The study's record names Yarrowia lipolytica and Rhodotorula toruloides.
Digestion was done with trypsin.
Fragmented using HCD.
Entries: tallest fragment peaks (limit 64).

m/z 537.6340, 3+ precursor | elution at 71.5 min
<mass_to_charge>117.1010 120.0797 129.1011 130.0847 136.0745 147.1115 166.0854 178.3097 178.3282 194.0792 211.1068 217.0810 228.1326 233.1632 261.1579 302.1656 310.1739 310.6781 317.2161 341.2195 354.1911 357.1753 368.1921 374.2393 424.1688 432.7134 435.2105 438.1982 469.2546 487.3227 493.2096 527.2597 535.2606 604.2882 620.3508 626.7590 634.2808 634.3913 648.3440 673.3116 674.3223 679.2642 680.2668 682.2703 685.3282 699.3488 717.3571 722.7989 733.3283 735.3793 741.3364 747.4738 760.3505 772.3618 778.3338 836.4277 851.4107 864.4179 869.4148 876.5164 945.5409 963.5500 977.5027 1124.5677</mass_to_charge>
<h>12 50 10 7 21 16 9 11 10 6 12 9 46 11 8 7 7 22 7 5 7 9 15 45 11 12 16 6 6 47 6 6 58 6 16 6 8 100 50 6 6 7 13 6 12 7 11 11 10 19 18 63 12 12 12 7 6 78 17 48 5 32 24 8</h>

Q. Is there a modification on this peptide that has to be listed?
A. No reportable modification.

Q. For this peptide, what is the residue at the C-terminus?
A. The residue is lysine (K).

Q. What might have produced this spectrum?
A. {"YRTNISELFIGGIK": 0.99}

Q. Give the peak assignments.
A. 120.0797 = imm. F; 129.1011 = y1-H2O; 130.0847 = y1-NH3; 136.0745 = imm. Y; 147.1115 = y1; 217.0810 = internal-SE; 228.1326 = internal-NI; 233.1632 = internal-LF-CO; 261.1579 = internal-LF; 317.2161 = y3; 341.2195 = internal-IGGI; 368.1921 = b6++; 374.2393 = y4; 432.7134 = b7++; 487.3227 = y5; 535.2606 = b4; 620.3508 = a5; 634.3913 = y6; 648.3440 = b5; 735.3793 = b6; 747.4738 = y7; 836.4277 = a7; 864.4179 = b7; 876.5164 = y8; 945.5409 = y9-H2O; 963.5500 = y9; 977.5027 = b8; 1124.5677 = b9

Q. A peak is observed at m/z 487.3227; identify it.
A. At m/z 487.3227: y5, corresponding to the last 5 residues (IGGIK), charge 1+.